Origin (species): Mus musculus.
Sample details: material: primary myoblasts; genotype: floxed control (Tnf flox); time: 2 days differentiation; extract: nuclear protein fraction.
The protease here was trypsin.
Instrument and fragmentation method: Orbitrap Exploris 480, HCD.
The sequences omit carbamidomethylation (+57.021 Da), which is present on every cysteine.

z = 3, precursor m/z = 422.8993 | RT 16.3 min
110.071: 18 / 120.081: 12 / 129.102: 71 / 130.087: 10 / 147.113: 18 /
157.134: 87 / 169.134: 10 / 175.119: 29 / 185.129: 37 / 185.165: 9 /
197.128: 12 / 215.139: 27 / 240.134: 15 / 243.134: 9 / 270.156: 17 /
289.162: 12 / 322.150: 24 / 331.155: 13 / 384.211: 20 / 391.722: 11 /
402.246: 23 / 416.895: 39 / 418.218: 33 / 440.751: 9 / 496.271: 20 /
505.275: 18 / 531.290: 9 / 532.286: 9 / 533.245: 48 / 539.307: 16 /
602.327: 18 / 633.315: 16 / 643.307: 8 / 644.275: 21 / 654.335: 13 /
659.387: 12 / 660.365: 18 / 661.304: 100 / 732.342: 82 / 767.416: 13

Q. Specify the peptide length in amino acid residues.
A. Its length is 10 residues.

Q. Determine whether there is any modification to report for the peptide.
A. Nope.

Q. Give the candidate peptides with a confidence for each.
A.
* EKEILDHLNR (99%)

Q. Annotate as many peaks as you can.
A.
  110.071 imm. H
  175.119 y1
  240.134 b2-H2O
  270.156 y4++
  289.162 y2
  384.211 y6++
  402.246 y3
  416.895 p-H2O+++
  440.751 y7++
  496.271 y8-H2O++
  505.275 y8++
  539.307 y4
  654.335 y5
  767.416 y6

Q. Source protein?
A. Pleckstrin homology-like domain family B member 2 (Phldb2, Q8K1N2), residues 639 to 648.